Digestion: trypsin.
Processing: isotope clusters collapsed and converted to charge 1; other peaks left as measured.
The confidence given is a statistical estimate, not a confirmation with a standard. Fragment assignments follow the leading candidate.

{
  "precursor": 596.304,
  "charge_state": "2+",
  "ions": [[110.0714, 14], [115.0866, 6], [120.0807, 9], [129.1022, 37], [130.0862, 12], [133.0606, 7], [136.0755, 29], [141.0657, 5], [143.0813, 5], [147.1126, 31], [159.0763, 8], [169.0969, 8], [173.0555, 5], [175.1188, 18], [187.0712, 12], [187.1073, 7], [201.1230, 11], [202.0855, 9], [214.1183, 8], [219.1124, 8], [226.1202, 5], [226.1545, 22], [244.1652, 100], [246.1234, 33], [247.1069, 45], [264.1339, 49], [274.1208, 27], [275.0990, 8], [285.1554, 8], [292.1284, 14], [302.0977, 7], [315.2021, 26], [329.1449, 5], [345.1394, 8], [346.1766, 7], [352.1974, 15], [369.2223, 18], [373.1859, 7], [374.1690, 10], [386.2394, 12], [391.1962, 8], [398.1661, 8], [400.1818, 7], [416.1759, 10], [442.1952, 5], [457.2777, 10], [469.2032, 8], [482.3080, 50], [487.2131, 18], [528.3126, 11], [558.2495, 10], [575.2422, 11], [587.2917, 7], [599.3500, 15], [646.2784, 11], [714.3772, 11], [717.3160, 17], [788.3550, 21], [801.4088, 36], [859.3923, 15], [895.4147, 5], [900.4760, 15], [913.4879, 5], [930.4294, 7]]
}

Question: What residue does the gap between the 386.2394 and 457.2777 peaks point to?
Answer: Observed 71.0383, residue mass 71.0371, matched to alanine (A).

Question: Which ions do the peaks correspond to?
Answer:
| m/z | ion |
|---|---|
| 147.1126 | y1 +K |
| 244.1652 | y2 +P |
| 315.2021 | y3 +A |
| 386.2394 | y4 +A |
| 457.2777 | y5 +A |
| 528.3126 | y6 +A |
| 599.3500 | y7 +A |
| 714.3772 | y8 +D |
| 801.4088 | y9 +S |
| 900.4760 | y10 +V |
| 292.1284 | b2 +QY |
| 391.1962 | b3 +V |
| 129.1022 | y1-H2O |
| 130.0862 | y1-NH3 |
| 226.1545 | y2-H2O |
| 274.1208 | b2-H2O |
| 275.0990 | b2-NH3 |
| 373.1859 | b3-H2O |
| 374.1690 | b3-NH3 |
| 575.2422 | b5-H2O |
| 646.2784 | b6-H2O |
| 717.3160 | b7-H2O |
| 788.3550 | b8-H2O |
| 859.3923 | b9-H2O |
| 930.4294 | b10-H2O |
| 264.1339 | a2 |
| 587.2917 | precursor-H2O^2 |
| 115.0866 | internal AA-CO |
| 143.0813 | internal AA |
| 159.0763 | internal DA-CO |
| 169.0969 | internal AP |
| 187.0712 | internal DA |
| 187.1073 | internal VS |
| 214.1183 | internal AAA |
| 285.1554 | internal AAAA |
| 329.1449 | internal DAAA |
| 345.1394 | internal SDAA |
| 136.0755 | imm Y |

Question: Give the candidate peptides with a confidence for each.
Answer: QYVSDAAAAAPK
Reliability: 0.99
Alternative assignments: none

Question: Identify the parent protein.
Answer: Uncharacterized protein CG7065 isoform X1 (LOC118262423, A0A9R0CUE5, Spodoptera frugiperda), residues 1020 to 1031 (shared; other genes: 1).